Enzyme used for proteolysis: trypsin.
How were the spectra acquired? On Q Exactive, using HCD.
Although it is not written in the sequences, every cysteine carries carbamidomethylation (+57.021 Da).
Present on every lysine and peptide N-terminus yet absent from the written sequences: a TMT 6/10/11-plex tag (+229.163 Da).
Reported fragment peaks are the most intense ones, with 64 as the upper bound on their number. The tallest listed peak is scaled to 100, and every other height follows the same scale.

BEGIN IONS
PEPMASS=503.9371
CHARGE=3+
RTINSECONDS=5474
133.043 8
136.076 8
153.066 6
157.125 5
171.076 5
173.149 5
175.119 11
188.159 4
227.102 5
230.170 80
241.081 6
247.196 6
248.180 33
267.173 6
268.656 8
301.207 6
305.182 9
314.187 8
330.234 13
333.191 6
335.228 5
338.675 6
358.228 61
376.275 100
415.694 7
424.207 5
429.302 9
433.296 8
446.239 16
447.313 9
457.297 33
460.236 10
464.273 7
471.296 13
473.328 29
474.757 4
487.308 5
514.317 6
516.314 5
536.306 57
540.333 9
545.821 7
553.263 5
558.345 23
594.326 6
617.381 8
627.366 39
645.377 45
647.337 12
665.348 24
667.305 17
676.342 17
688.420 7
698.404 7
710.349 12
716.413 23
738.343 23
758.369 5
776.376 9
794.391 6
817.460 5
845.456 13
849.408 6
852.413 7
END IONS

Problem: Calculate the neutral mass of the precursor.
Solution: In daltons, 1508.789, from (m/z − 1.00728) × 3.

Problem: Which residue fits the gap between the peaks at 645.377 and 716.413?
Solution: The spacing of 71.036 matches alanine (A), whose residue mass is 71.037.

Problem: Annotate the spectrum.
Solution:
ion	m/z
y1	376.275
y2	536.306
y2++	268.656
y3	665.348
y4	794.391
b1	358.228
b2	457.297
b3	558.345
b4	645.377
b5	716.413
b6	845.456
y3-H2O	647.337
y4-H2O	776.376
b3-H2O	540.333
b4-H2O	627.366
b5-H2O	698.404
a1	330.234
a2	429.302
a4	617.381
a5	688.420
a6	817.460
imm. C(cam)	133.043
whole tag	230.170

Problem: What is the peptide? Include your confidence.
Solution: QVTSAEECK - firm

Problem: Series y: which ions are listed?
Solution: y1, y2, y3 and y4.

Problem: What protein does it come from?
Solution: Transportin-3 (TNPO3, Q9Y5L0), residues 901 to 909.

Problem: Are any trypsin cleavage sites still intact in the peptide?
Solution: None.